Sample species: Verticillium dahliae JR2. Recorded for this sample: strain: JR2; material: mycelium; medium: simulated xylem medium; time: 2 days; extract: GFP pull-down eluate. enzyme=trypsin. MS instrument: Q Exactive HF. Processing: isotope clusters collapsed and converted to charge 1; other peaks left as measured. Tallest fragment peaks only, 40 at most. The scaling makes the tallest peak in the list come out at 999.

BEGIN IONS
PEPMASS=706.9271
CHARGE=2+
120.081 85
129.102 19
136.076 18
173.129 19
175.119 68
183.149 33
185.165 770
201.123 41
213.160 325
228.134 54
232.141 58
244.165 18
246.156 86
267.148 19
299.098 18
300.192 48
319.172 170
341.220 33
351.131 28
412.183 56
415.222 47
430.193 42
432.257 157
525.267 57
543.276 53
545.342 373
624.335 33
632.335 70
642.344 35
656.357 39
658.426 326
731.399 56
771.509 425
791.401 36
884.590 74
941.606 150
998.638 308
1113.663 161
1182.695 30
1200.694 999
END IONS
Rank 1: VLSDGGLLILLSGR, 99%
PTMs: none | Elemental formula: C63H113N17O19 | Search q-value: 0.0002 | Observed mass: 1411.840 Da
Labelled peaks: [(175.119, "y1+ +R"), (232.141, "y2+ +G"), (319.172, "y3+ +S"), (432.257, "y4+ +L"), (545.342, "y5+ +L"), (658.426, "y6+ +I"), (771.509, "y7+ +L"), (884.590, "y8+ +L"), (998.638, "y10+ +GG"), (1113.663, "y11+ +D"), (1200.694, "y12+ +S"), (213.160, "b2+ +VL"), (300.192, "b3+ +S"), (415.222, "b4+ +D"), (642.344, "b7+ +GGL"), (1182.695, "y12-H2O+"), (624.335, "b7-H2O+"), (185.165, "a2+"), (173.129, "int(LS-CO)"), (201.123, "int(LS)"), (228.134, "int(GGL)"), (341.220, "int(GGLL)")]